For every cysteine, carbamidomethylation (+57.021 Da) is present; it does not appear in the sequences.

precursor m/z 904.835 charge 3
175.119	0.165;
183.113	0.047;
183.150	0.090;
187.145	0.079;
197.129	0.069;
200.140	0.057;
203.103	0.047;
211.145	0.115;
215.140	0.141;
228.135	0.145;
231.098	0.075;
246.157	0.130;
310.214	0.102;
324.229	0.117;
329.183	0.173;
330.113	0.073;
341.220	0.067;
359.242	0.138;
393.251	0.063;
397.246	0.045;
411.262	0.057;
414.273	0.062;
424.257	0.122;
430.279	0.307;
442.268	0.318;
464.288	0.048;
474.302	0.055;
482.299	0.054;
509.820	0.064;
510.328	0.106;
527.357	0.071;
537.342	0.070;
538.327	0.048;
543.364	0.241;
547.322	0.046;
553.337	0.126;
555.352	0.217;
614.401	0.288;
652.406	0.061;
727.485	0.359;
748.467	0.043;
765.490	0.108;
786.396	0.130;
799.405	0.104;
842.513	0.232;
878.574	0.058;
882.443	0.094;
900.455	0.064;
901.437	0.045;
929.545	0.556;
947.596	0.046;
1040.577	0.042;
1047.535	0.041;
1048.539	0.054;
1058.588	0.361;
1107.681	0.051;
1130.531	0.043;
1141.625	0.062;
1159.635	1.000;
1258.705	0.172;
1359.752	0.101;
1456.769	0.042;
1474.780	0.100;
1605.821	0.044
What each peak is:
175.12	y1
246.16	y2
359.24	y3
430.28	y4
543.36	y5
614.40	y6
727.49	y7
842.51	y8
929.55	y9
1058.59	y10
1159.64	y11
1258.71	y12
1359.75	y13
1474.78	y14
1605.82	y15
215.14	b2
442.27	b4
555.35	b5
652.41	b6
765.49	b7
878.57	b8
1107.68	b11
1040.58	y10-H2O
1141.63	y11-H2O
1456.77	y14-H2O
197.13	b2-H2O
310.21	b3-H2O
424.26	b4-H2O
537.34	b5-H2O
538.33	b5-NH3
748.47	b7-NH3
947.60	b9-H2O
187.15	a2
414.27	a4
527.36	a5
183.15	internal-LP-CO
200.14	internal-LN-CO
203.10	internal-TE-CO
211.15	internal-LP
228.14	internal-LN
231.10	internal-TE
324.23	internal-LPI
329.18	internal-TLN
341.22	internal-LNL
411.26	internal-PILS
482.30	internal-PILSA
553.34	internal-PILSAA
Assignment: ITLNLPILSAAMDTVTESDLAIALAR (99%)
Modifications: none
Chemical formula: C119H206N30O39S
Calculated mass: 2711.4779 Da
Explained intensity: 86%
Bonds covered: 21 of 25
Order taken from the database: I1-T2, L3-N4, S9-A11

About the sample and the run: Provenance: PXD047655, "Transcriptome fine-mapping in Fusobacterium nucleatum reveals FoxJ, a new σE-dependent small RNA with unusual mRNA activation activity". Species of origin: Fusobacterium nucleatum subsp. nucleatum ATCC 23726. The sample: strain: ATCC 23726; material: cells; genome: NZ_CP028109.1. Enzyme used for proteolysis: trypsin. Instrument used: Orbitrap Fusion. Fragmentation used: HCD.